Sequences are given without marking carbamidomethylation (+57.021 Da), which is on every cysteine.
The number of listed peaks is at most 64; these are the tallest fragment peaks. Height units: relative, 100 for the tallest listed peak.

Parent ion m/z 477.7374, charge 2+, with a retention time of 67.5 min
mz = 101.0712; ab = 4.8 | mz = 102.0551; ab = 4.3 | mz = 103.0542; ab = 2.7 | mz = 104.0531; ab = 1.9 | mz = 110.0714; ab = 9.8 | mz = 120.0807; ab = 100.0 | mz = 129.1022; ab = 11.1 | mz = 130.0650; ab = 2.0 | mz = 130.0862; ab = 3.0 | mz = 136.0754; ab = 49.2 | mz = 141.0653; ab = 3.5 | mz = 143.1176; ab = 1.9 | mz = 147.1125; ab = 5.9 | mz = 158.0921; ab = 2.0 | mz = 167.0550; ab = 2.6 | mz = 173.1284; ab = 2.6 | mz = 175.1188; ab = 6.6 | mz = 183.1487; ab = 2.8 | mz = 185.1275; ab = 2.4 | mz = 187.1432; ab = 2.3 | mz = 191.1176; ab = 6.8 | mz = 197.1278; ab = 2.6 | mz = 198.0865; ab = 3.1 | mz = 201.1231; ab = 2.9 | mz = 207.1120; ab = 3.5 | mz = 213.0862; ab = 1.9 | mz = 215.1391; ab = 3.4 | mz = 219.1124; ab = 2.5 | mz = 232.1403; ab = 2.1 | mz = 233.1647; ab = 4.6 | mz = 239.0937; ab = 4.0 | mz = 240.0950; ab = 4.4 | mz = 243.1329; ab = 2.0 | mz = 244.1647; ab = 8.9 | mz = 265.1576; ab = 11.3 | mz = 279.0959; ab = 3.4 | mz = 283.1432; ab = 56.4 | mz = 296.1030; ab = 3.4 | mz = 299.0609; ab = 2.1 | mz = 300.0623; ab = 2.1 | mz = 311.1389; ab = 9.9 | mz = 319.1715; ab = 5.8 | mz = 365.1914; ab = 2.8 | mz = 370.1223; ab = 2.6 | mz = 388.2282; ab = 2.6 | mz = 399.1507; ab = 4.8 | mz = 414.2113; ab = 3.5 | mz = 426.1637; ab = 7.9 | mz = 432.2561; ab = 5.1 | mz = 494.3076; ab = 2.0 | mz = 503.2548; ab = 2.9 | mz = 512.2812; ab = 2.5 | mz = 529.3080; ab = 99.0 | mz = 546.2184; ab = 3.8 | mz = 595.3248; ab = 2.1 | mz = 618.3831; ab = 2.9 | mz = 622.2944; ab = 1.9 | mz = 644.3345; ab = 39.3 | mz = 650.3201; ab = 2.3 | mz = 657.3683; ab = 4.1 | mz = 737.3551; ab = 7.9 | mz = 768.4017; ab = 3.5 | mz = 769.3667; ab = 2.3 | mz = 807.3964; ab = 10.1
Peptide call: FYDPLSGR
ID confidence: likely, 65%
Next best: FYDPISGR, long shot, 30%
Measured neutral mass: 953.460 Da
Ion assignments (first sequence): {"120.0807": "Imm-F", "529.3080": "y(5)", "283.1432": "a(2)", "136.0754": "Imm-Y", "644.3345": "y(6)", "265.1576": "y(5)²⁺", "807.3964": "y(7)", "311.1389": "b(2)", "426.1637": "b(3)", "175.1188": "y(1)", "319.1715": "y(3)", "432.2561": "y(4)", "279.0959": "internal YD", "201.1231": "internal LS", "173.1284": "internal LS-CO", "512.2812": "y(5)-NH3", "232.1403": "y(2)", "158.0921": "y(1)-NH3", "213.0862": "internal DP"}

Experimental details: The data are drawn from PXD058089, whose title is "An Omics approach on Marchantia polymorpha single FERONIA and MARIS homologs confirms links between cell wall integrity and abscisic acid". The sample derives from Marchantia polymorpha. The sample: run type: fraction series; material: thallus with rhizoids; pooled conditions: Tak-1, Tak-2, Mpfer-1, Mpmri-1; extract: strong cation exchange fractionation; fraction: SCX fraction 8. Proteins were proteolysed with trypsin. Instrument: Q Exactive Plus; fragmentation: HCD.